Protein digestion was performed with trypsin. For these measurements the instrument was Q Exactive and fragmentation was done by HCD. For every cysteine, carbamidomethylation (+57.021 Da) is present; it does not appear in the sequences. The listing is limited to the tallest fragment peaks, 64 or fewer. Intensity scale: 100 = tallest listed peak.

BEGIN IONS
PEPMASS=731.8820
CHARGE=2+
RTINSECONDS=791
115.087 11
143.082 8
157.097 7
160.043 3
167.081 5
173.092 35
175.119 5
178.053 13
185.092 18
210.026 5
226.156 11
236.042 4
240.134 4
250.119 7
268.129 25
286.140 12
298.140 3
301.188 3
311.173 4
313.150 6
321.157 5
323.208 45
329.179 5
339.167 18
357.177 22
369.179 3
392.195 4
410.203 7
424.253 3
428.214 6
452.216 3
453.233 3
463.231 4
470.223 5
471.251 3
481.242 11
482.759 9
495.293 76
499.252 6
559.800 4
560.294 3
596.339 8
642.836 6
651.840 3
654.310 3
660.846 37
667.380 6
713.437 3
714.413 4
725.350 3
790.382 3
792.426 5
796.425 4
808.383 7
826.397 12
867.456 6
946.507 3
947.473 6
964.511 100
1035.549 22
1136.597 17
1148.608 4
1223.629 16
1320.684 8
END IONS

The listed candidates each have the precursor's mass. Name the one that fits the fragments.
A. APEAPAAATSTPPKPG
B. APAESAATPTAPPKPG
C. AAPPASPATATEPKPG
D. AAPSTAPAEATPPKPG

AAPSTAPAEATPPKPG, listed as D. How many b and y ions does each candidate match? 6 for A, 7 for B, 7 for C and 18 for D.

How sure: 99%
Peak annotations: 173.092 [y2], 301.188 [y3], 495.293 [y5], 596.339 [y6], 667.380 [y7], 796.425 [y8], 867.456 [y9], 964.511 [y10], 482.759 [y10^2], 1035.549 [y11], 1136.597 [y12], 1223.629 [y13], 1320.684 [y14], 660.846 [y14^2], 143.082 [b2], 240.134 [b3], 428.214 [b5], 499.252 [b6], 946.507 [y10-H2O], 559.800 [y12-H2O^2], 560.294 [y12-NH3^2], 651.840 [y14-H2O^2], 410.203 [b5-H2O], 481.242 [b6-H2O], 115.087 [a2], 157.097 [PS-CO internal], 167.081 [PS-H2O internal], 185.092 [PS internal], 226.156 [PK internal], 268.129 [PST-H2O internal], 286.140 [PST internal], 298.140 [PAE internal], 323.208 [PPK internal], 357.177 [APST internal], 369.179 [APAE internal], 424.253 [TPPK internal], 470.223 [PAEAT internal]